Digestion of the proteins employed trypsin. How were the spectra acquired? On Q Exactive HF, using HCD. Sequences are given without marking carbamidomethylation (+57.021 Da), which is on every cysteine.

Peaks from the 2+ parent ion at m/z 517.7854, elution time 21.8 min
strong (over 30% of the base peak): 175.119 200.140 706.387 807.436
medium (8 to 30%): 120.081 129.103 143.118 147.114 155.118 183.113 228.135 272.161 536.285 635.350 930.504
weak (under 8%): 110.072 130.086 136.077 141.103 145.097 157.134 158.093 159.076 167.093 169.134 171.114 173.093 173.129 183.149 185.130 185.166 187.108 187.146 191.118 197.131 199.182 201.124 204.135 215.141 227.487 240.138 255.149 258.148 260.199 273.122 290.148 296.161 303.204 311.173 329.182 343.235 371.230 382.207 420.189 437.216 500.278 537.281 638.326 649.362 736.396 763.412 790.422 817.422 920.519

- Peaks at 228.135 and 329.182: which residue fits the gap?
  The match is threonine (T): gap 101.047, residue mass 101.048.

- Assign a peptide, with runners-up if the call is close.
  NITAVVFDR
Posterior probability: 99%

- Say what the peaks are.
  175.119 (y1), 290.148 (y2), 437.216 (y3), 536.285 (y4), 635.350 (y5), 706.387 (y6), 807.436 (y7), 920.519 (y8), 228.135 (b2), 329.182 (b3), 158.093 (y1-NH3), 273.122 (y2-NH3), 420.189 (y3-NH3), 790.422 (y7-NH3), 311.173 (b3-H2O), 382.207 (b4-H2O), 200.140 (a2), 143.118 (int. AV-CO), 145.097 (int. TA-CO), 171.114 (int. AV), 173.093 (int. TA), 187.146 (int. IT-CO), 197.131 (int. IT-H2O), 215.141 (int. IT), 272.161 (int. TAV), 371.230 (int. TAVV), 120.081 (Imm-F)

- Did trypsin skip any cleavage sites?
  No.

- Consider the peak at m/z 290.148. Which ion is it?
  m/z 290.148, ion y2, the last 2 residues (DR), charge 1+.

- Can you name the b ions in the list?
  b2 and b3.